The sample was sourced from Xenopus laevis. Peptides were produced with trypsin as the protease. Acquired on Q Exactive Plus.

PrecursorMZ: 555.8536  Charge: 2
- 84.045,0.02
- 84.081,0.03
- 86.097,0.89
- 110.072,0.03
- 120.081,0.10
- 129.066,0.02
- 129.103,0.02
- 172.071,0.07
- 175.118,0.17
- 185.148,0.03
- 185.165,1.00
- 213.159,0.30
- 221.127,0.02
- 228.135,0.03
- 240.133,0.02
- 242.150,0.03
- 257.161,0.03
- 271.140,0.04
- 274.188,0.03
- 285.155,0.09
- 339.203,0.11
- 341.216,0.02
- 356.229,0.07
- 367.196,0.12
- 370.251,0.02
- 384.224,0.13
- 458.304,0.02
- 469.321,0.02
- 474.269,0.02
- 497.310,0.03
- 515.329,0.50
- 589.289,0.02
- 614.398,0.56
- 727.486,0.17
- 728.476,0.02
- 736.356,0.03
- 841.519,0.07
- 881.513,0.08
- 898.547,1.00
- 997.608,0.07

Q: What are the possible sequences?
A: LVGNLVGALVR - 99%

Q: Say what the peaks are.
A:
m/z 175.118: y1 +R
m/z 274.188: y2 +V
m/z 458.304: y4 +AL
m/z 515.329: y5 +G
m/z 614.398: y6 +V
m/z 727.486: y7 +L
m/z 841.519: y8 +N
m/z 898.547: y9 +G
m/z 997.608: y10 +V
m/z 213.159: b2 +LV
m/z 384.224: b4 +GN
m/z 497.310: b5 +L
m/z 257.161: y2-NH3
m/z 881.513: y9-NH3
m/z 367.196: b4-NH3
m/z 185.165: a2
m/z 356.229: a4
m/z 129.066: int(GA)
m/z 172.071: int(GN)
m/z 228.135: int(NL)
m/z 242.150: int(GAL)
m/z 271.140: int(VGN)
m/z 285.155: int(GNL)
m/z 341.216: int(LVGA)
m/z 86.097: Imm-L/I

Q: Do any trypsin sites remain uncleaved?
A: Count: 0.